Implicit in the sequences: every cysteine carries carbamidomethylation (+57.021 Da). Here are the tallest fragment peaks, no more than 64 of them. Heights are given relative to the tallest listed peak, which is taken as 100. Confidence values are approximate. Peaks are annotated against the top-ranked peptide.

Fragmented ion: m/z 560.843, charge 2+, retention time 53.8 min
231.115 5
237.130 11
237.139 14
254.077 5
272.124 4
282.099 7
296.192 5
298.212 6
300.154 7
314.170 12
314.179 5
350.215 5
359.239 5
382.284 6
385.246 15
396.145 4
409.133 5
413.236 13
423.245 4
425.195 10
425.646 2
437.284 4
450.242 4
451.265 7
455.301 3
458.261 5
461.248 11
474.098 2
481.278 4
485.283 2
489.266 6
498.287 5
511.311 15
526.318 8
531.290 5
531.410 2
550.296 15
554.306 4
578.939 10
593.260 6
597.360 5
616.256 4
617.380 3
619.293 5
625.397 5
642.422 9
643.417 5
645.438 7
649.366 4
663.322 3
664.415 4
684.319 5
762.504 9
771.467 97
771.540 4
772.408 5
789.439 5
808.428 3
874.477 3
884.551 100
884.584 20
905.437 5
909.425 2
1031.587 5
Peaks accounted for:
mz,ion
359.239,y_3
642.422,y_6
771.467,y_7
884.551,y_8
511.311,y_9^2+
237.130,b_2
350.215,b_3
550.296,b_5
649.366,b_6
455.301,y_4-17
625.397,y_6-17
461.248,b_4-18
298.212,int LAL
300.154,int EAV
314.170,int IEA
413.236,int IEAV
Peptide call: VHIEAVLALR [0.99]
Mods: none | Chemical formula: C51H89N15O13 | Share of listed intensity explained: 54% | Protein match: Vitellogenin-2-like (LOC116055329, A0A8D0ADA5) | Position in protein: 509-518 | Observed mass: 1119.671 Da | Order not fixed by the main ion series: A8-R10

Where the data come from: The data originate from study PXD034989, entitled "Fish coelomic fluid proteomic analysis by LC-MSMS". Enzyme: trypsin. Measurements were performed with timsTOF Pro as the instrument.